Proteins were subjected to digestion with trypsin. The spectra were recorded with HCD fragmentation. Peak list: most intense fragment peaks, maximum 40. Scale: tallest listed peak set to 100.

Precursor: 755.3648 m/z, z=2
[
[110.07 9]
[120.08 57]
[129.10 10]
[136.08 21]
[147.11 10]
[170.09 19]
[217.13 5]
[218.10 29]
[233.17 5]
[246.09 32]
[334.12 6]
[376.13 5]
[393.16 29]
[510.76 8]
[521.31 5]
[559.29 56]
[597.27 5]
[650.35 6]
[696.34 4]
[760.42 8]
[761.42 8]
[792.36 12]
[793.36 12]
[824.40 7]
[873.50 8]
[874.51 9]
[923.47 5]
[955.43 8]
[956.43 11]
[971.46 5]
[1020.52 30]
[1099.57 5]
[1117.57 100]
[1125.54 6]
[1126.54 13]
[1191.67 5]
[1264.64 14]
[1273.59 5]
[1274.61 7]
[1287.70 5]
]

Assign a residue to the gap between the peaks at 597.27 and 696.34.
Difference 99.07, in line with valine (V) (residue mass 99.07).

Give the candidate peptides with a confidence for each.
NMFPPNLVEACFK (0.99)

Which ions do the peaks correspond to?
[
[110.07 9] ?
[120.08 57] Imm-F
[129.10 10] y1-H2O
[136.08 21] ?
[147.11 10] y1
[170.09 19] ?
[217.13 5] ?
[218.10 29] a2
[233.17 5] ?
[246.09 32] b2
[334.12 6] ?
[376.13 5] b3-NH3
[393.16 29] b3
[510.76 8] y9 2+
[521.31 5] PPNLV internal
[559.29 56] y10 2+
[597.27 5] y5
[650.35 6] PPNLVE internal
[696.34 4] y6
[760.42 8] ?
[761.42 8] ?
[792.36 12] ?
[793.36 12] ?
[824.40 7] ?
[873.50 8] ?
[874.51 9] ?
[923.47 5] y8
[955.43 8] ?
[956.43 11] ?
[971.46 5] ?
[1020.52 30] y9
[1099.57 5] y10-H2O
[1117.57 100] y10
[1125.54 6] ?
[1126.54 13] ?
[1191.67 5] ?
[1264.64 14] y11
[1273.59 5] ?
[1274.61 7] ?
[1287.70 5] ?
]

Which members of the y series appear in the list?
y1, y5, y6, y8, y9, y10 and y11.